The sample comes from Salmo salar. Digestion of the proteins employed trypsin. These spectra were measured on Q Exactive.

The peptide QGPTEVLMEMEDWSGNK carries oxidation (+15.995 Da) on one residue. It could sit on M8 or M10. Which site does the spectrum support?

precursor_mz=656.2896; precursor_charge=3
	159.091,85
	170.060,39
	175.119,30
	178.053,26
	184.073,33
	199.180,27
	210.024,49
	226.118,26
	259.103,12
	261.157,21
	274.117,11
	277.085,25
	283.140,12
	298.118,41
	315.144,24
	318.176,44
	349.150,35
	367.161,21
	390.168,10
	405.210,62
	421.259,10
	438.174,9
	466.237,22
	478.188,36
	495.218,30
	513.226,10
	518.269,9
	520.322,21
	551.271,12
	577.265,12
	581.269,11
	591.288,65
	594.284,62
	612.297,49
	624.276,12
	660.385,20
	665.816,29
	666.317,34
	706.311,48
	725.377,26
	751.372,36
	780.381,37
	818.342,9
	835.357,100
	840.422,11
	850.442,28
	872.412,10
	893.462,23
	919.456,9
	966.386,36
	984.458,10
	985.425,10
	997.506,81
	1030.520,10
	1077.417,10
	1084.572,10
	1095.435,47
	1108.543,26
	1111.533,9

Modification site M8, peptide QGPTEVLM[Oxidation]EMEDWSGNK. What is seen for b8 at 872.412, y8 at 966.386 and y9 at 1095.435 fits M8 and does not fit M10.

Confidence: high
Fragment matches:
| m/z | ion |
|---|---|
| 835.357 | y7 |
| 159.091 | immonium W |
| 591.288 | y5 |
| 405.210 | y4 |
| 594.284 | b6-H2O |
| 612.297 | b6 |
| 706.311 | y6 |
| 1095.435 | y9 |
| 318.176 | y3 |
| 966.386 | y8 |
| 495.218 | b5-H2O |
| 725.377 | b7 |
| 277.085 | int M[Oxidation]E |
| 367.161 | b4-NH3 |
| 261.157 | y2 |
| 283.140 | b3 |
| 259.103 | int SGN |
| 274.117 | int WS |
| 513.226 | b5 |
| 1077.417 | y9-H2O |
| 872.412 | b8 |
| 390.168 | int LM[Oxidation]E |
| 818.342 | y7-NH3 |